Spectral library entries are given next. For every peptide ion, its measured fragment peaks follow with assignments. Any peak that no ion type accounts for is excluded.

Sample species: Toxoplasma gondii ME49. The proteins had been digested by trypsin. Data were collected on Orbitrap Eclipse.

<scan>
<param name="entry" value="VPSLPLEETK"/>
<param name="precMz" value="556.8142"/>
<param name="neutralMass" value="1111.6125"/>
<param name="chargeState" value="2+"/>
<Mz>84.04 84.08 86.10 129.10 147.11 157.10 167.08 169.13 185.09 197.13 248.16 280.17 284.16 298.18 340.19 358.70 469.23 507.28 570.28 619.33 716.38 829.47 916.50 1013.55</Mz>
<I>0.067 0.046 0.795 0.116 0.055 0.068 0.100 0.121 0.174 0.095 0.090 0.155 0.090 0.104 0.043 0.086 0.083 0.614 0.056 0.080 1.000 0.189 0.485 0.197</I>
<ion>"Imm-E-H2O" "Imm-K-NH3" "Imm-L/I" "y1-H2O" "y1" "internal PS-CO" "internal PS-H2O" "a2" "internal PS" "b2" "y2" "internal PSL-H2O" "b3" "internal PSL" "internal PLE" "y6^2" "internal PLEE" "y9^2" "internal PLEET" "y5" "y6" "y7" "y8" "y9"</ion>
</scan>
How sure: firm

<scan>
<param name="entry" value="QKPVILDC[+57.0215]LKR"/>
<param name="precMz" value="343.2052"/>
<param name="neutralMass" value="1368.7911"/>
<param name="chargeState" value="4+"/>
<Mz>120.08 133.04 158.09 175.12 239.15 240.13 286.19 288.67 303.21 325.22 337.19 346.18 389.15 402.72 416.30 435.27 436.26 559.30 576.33 674.33 691.35 804.44 917.52</Mz>
<I>0.190 0.108 0.125 1.000 0.152 0.248 0.082 0.236 0.212 0.183 0.141 0.262 0.093 0.206 0.292 0.072 0.293 0.083 0.674 0.110 0.984 0.312 0.144</I>
<ion>"b2-H2O^2" "Imm-C(cam)" "y1-NH3" "y1" "b2-H2O" "b2-NH3" "y2-NH3" "y4^2" "y2" "internal KPV" "b3-NH3" "y5^2" "internal LDC[+57.0215]" "y6^2" "y3" "b4-H2O" "b4-NH3" "y4-NH3" "y4" "y5-NH3" "y5" "y6" "y7"</ion>
</scan>
How sure: firm

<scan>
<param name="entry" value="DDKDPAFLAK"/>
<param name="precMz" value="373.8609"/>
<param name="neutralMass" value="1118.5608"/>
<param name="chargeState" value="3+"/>
<Mz>84.08 86.10 120.08 129.10 130.09 147.11 169.10 200.14 201.12 203.07 213.09 218.15 233.16 244.13 261.16 331.23 341.15 359.16 456.17 474.18 478.30 571.24 642.28</Mz>
<I>0.262 0.311 1.000 0.702 0.279 0.475 0.064 0.077 0.059 0.060 0.105 0.515 0.188 0.120 0.117 0.248 0.099 0.079 0.244 0.715 0.192 0.073 0.072</I>
<ion>"Imm-K-NH3" "Imm-L/I" "Imm-F" "y1-H2O" "y1-NH3" "y1" "internal PA" "y2-H2O" "y2-NH3" "a2" "internal DP" "y2" "internal FL-CO" "internal DK" "internal FL" "y3" "b3-H2O" "b3" "b4-H2O" "b4" "y4" "b5" "b6"</ion>
</scan>
How sure: good

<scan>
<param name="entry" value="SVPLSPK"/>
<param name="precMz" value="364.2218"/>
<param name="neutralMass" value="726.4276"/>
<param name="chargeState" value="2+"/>
<Mz>70.07 72.08 84.08 86.10 129.10 130.09 147.11 157.10 159.11 183.15 185.09 187.11 201.12 211.14 226.15 244.17 271.17 298.18 313.19 331.20 426.27 444.28 523.33 541.33</Mz>
<I>0.599 0.212 0.183 0.577 0.215 0.084 0.192 0.048 1.000 0.303 0.064 0.086 0.043 0.198 0.117 0.671 0.256 0.164 0.035 0.348 0.058 0.124 0.032 0.256</I>
<ion>"Imm-P" "Imm-V" "Imm-K-NH3" "Imm-L/I" "y1-H2O" "y1-NH3" "y1" "internal SP-CO" "a2" "internal PL-CO" "internal SP" "b2" "internal LS" "internal PL" "y2-H2O" "y2" "y5^2" "internal PLS" "y3-H2O" "y3" "y4-H2O" "y4" "y5-H2O" "y5"</ion>
</scan>
How sure: firm